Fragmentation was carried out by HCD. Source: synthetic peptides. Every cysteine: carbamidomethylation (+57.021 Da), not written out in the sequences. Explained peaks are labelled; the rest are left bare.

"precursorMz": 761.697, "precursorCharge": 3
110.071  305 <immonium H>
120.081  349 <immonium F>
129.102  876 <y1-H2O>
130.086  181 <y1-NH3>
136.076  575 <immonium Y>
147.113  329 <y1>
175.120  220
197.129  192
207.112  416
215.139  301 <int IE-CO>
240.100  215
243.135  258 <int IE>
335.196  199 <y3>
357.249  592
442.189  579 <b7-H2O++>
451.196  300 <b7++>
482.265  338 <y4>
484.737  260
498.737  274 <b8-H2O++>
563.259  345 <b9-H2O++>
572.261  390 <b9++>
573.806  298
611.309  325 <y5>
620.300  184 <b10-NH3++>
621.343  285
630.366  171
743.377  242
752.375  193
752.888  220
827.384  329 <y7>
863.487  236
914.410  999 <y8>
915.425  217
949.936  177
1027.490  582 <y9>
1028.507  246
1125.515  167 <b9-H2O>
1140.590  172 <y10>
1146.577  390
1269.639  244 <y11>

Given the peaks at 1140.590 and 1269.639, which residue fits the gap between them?
The step is 129.049; glutamate (E) has residue mass 129.043 and matches it.

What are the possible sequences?
EDKNYHNIEILSSEEFSTK
Estimated confidence: firm, 99%